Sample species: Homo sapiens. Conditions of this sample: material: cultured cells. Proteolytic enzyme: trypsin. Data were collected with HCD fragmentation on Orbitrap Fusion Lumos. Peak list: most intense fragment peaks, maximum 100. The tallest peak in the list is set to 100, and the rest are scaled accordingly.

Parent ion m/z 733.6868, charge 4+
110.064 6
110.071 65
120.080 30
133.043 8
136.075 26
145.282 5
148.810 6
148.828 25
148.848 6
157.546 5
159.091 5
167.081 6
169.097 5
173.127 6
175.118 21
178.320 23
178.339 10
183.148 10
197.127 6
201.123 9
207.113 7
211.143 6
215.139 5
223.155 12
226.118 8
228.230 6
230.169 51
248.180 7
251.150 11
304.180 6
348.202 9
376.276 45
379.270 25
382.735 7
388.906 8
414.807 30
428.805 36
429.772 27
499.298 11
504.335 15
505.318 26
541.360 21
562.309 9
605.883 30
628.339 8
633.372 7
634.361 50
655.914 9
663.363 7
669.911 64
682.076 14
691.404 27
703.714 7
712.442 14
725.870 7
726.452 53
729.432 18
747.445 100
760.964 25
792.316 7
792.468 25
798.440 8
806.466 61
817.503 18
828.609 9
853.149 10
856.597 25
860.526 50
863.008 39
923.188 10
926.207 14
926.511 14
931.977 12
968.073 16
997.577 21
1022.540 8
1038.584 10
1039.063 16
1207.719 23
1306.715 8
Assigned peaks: 376.28 is y1 | 505.32 is y2 | 634.36 is y3 | 747.45 is y4 | 860.53 is y5 | 997.58 is y6 | 499.30 is y6^2+ | 1207.72 is y8 | 379.27 is b3^2+ | 856.60 is b4 | 428.81 is b4^2+ | 541.36 is b6^2+ | 605.88 is b7^2+ | 669.91 is b8^2+ | 726.45 is b9^2+ | 806.47 is b10^2+ | 863.01 is b11^2+ | 968.07 is b13^2+ | 691.40 is b14^3+ | 828.61 is a4 | 729.43 is parent-NH3^4+ | 183.15 is int. LP-CO | 197.13 is int. VP | 211.14 is int. LP | 223.16 is int. LH-CO | 226.12 is int. PQ | 251.15 is int. LH | 348.20 is int. PLH | 110.07 is imm. H | 133.04 is imm. C(cam) | 230.17 is intact tag
Best hit: [TMT6plex]-K[TMT6plex]IGVPQEQLC[Carbamidomethyl]LPLHILEEK[TMT6plex] - 0.99
Elemental formula: C125[13C]12H230N29[15N]3O35S
Calculated mass: 2930.7236 Da
Explained intensity: 62%
Bonds covered: 14 of 18
Protein: DISP complex protein LRCH3 (LRCH3, Q96II8)
Order not fixed by the main ion series: K1-G3, P5-Q6, P12-L13